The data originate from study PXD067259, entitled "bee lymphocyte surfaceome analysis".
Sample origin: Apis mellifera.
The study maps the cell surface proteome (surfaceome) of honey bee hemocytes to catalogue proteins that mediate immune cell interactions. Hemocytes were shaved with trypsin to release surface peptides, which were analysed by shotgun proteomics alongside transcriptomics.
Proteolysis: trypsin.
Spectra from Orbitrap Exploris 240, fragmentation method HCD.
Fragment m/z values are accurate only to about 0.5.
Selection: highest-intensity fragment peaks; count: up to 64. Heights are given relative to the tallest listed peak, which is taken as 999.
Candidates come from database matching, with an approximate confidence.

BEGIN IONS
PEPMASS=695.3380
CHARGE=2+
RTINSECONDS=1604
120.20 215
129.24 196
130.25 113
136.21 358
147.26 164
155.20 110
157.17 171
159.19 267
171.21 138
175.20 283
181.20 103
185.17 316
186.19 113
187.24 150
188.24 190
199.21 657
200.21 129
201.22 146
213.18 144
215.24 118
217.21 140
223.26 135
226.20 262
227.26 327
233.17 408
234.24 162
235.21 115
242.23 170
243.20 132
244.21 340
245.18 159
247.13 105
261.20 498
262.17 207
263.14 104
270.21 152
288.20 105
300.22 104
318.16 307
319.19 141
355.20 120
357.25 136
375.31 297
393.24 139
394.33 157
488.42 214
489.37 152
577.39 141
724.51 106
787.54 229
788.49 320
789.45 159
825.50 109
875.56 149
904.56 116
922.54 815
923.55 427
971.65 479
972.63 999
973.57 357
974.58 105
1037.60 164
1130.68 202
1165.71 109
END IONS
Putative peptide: MEGTPSPSDLISR
P(correct): 99%
Alternatives: none
Modified residues: none | Theoretical neutral mass: 1388.6606 Da | Intensity explained: 24% | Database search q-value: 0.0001 | Species: Apis mellifera | Residues whose order the peaks leave open: M1-E2, P5-S6, P7-D9, I11-S12
Fragment assignments: 175.20 [y1]; 375.31 [y3]; 488.42 [y4]; 787.54 [y7]; 394.33 [y7++]; 971.65 [y9]; 261.20 [b2]; 318.16 [b3]; 157.17 [y1-H2O]; 244.21 [y2-H2O]; 300.22 [b3-H2O]; 233.17 [a2]